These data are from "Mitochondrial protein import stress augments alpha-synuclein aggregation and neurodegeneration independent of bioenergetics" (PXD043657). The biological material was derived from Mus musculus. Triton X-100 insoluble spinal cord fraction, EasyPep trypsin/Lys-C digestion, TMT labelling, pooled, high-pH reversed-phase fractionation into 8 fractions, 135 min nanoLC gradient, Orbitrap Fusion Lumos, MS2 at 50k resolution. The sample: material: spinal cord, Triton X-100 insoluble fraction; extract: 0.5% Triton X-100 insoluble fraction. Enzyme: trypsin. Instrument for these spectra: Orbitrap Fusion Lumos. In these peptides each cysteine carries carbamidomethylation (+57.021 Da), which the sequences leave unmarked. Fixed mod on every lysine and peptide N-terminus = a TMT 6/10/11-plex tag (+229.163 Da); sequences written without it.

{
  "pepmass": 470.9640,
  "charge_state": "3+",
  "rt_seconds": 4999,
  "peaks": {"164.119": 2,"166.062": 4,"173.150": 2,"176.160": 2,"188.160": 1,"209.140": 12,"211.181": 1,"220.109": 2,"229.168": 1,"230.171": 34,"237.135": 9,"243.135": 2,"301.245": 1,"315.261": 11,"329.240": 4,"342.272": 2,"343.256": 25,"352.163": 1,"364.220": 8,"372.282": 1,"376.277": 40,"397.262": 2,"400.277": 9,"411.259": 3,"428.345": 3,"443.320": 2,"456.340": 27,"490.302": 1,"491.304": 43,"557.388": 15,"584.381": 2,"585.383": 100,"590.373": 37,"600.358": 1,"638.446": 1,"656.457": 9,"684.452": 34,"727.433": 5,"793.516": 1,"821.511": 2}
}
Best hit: ILEVHVDK, very high, 99%
PTMs: only the fixed ones; Molecular formula: C59[13C]8H113N13[15N]2O17; Precursor mass error: +3.8 ppm; Share of listed intensity explained: 91%; Bonds covered: 7 of 7; Protein: DnaJ homolog subfamily A member 2 (Dnaja2, Q9QYJ0); Protein positions: 216-223; Taxon: Mus musculus
Matched peaks: b3 585.383, y2 491.304, y1 376.277, y3 590.373, b4 684.452, whole tag 230.171, b2 456.340, b1 343.256, a3 557.388, internal VH-CO 209.140, a1 315.261, internal VH 237.135, a4 656.457, y4++ 364.220, y4 727.433, b5++ 411.259, a2 428.345, internal LE 243.135, b5 821.511, internal HVD 352.163, a5 793.516